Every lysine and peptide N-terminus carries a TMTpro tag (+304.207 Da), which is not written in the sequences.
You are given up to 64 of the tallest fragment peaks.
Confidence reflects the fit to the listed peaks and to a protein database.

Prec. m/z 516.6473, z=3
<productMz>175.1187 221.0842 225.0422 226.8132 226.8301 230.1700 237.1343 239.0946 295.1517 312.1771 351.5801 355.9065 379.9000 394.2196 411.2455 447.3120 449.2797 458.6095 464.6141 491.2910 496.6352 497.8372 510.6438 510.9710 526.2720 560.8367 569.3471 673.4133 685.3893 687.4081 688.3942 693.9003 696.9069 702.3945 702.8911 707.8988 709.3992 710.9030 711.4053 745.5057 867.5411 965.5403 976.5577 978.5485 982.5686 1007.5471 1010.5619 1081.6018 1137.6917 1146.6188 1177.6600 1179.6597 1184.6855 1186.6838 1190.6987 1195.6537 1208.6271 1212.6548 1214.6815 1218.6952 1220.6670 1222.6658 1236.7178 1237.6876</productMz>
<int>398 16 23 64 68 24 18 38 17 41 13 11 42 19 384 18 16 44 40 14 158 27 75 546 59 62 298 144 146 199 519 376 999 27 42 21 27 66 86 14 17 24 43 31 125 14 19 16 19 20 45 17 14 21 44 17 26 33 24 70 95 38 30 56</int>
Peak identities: 175.1187 (y1); 312.1771 (y2); 411.2455 (y3); 526.2720 (y4); 447.3120 (b2^2+); 1137.6917 (b4); 569.3471 (b4^2+); 687.4081 (b6^2+); 295.1517 (y2-17); 394.2196 (y3-17); 560.8367 (b4-17^2+); 510.6438 (precursor-18^3+); 510.9710 (precursor-17^3+)
ID: KREDVHR
Confidence in the match: very strong
Elemental formula: C54[13C]14H116N18[15N]4O18 | Precursor mass error: +0.8 ppm | Measured neutral mass: 1546.920 Da | Stretches of unproven order: K1-R2

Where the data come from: Protein digestion was performed with trypsin. These spectra were measured on Orbitrap Fusion Lumos.